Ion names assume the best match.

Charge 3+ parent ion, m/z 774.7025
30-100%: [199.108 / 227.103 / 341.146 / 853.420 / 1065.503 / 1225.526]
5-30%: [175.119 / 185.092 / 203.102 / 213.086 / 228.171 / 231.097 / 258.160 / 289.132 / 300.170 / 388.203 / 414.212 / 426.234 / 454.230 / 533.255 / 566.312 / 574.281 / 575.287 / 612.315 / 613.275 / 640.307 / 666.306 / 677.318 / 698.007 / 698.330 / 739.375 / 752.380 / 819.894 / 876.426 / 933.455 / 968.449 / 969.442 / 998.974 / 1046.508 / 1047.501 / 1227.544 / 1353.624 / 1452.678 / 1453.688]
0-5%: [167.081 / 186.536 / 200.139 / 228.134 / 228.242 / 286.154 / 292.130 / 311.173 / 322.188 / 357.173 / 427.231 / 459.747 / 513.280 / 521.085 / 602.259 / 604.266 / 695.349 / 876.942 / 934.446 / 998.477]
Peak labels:
- 1065.50: y9
- 341.15: int PEN
- 853.42: y7
- 227.10: int PE
- 1225.53: y10
- 199.11: int TP
- 677.32: y11^2
- 752.38: y6
- 454.23: int PENL
- 1353.62: y11
- 1047.50: y9-H2O
- 666.31: b6-H2O
- 213.09: b2-H2O
- 203.10: a2
- 566.31: y4
- 1046.51: y17^2
- 819.89: y13^2
- 289.13: int KC[Carbamidomethyl]
- 933.46: y15^2
- 739.38: int PENLWV
- 640.31: int PENLW
- 613.28: y10^2
- 231.10: b2
- 175.12: y1
- 533.26: y9^2
- 698.01: y17^3
- 258.16: int WV-CO
- 414.21: int NLW
- 388.20: int VKC[Carbamidomethyl]
- 300.17: int LW
- 968.45: y8
- 228.17: int VK
- 1452.68: y12
- 574.28: int WVKC[Carbamidomethyl]
- 876.43: y14^2
- 286.15: int WV
- 322.19: y2
- 604.27: y10-H2O^2
- 695.35: y5
- 228.13: int NL
- 200.14: int NL-CO
- 513.28: int NLWV
Leading candidate: ETPENLWVKC[Carbamidomethyl]PDTGEMIFR
Conf.: 99%
Calculated mass: 2321.0820 Da; Explained intensity: 82%; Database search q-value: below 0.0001; Order not fixed by the main ion series: E1-T2, P3-E4, M16-I17

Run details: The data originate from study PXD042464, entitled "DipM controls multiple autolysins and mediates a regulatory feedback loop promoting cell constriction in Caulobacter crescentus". The sample was sourced from Caulobacter vibrioides. Recorded for this sample: strain: NA1000 derivative; material: cells; extract: anti-FLAG co-immunoprecipitation after formaldehyde crosslinking. Cleaved with trypsin. The measurements used Q Exactive Plus as the mass spectrometer and HCD for fragmentation.